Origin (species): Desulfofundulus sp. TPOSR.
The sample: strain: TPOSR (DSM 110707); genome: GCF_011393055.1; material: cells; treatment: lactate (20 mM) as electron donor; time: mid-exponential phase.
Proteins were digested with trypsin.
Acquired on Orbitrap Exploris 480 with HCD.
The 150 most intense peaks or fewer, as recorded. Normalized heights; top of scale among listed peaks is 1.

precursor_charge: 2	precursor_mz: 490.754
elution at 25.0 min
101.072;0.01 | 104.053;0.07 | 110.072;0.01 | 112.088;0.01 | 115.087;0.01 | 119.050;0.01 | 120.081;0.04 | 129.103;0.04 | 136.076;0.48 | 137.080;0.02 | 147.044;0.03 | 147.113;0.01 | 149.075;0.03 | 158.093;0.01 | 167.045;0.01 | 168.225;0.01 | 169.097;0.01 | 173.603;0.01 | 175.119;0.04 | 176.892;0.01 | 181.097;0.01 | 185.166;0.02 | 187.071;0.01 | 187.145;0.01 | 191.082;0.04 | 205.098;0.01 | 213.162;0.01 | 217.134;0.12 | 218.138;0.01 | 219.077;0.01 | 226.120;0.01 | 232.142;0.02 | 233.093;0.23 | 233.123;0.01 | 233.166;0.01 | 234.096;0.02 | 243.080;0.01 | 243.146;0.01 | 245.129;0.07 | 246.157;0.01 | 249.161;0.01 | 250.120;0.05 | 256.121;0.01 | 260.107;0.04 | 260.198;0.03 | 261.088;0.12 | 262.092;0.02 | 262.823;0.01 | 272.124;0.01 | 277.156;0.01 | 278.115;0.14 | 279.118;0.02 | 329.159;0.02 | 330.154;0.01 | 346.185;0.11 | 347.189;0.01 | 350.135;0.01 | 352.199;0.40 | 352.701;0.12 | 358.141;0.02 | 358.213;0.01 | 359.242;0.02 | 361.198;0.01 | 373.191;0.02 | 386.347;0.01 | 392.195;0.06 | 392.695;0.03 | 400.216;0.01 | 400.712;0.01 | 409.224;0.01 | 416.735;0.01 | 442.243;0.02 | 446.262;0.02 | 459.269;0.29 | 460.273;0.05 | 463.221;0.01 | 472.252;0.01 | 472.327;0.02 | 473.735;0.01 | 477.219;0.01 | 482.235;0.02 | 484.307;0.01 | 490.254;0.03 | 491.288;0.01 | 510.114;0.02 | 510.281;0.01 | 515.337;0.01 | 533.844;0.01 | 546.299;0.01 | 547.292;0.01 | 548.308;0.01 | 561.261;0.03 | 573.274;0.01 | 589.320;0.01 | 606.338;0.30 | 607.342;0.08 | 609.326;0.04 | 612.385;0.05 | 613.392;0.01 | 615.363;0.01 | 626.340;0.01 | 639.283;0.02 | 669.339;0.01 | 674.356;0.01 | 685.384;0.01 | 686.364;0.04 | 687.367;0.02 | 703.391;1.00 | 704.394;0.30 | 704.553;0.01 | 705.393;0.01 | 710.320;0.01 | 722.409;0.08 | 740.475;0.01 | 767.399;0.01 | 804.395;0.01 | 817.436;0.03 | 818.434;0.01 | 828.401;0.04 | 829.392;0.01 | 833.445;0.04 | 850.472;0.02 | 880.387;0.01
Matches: {"YNPFLNGR": 0.99}
Modified residues: none
Monoisotopic mass: 979.4876 Da
Share of listed intensity explained: 73%
Protein: Glyoxylase, beta-lactamase superfamily II (SAMN02745219_02307, A0A1M6IEQ9)
Location: 201-208
Residues whose order the peaks leave open: none
Matched peaks: 112.088 = imm R-NH3 | 120.081 = imm F | 136.076 = imm Y | 137.080 = imm Y M+1 | 158.093 = y1-NH3 | 175.119 = y1 | 217.134 = internal PF-CO | 218.138 = internal PF-CO M+1 | 232.142 = y2 | 245.129 = internal PF | 250.120 = a2 | 260.107 = b2-H2O | 261.088 = b2-NH3 | 262.092 = b2-NH3 M+1 | 278.115 = b2 | 279.118 = b2 M+1 | 329.159 = y3-NH3 | 346.185 = y3 | 347.189 = y3 M+1 | 352.199 = y6++ | 352.701 = y6++ M+1 | 358.141 = b3-NH3 | 358.213 = internal PFL | 400.712 = y7-NH3++ | 409.224 = y7++ | 442.243 = y4-NH3 | 459.269 = y4 | 460.273 = y4 M+1 | 482.235 = precursor-NH3++ | 606.338 = y5 | 607.342 = y5 M+1 | 686.364 = y6-NH3 | 687.367 = y6-NH3 M+1 | 703.391 = y6 | 704.394 = y6 M+1 | 705.393 = y6 M+2 | 817.436 = y7 | 818.434 = y7 M+1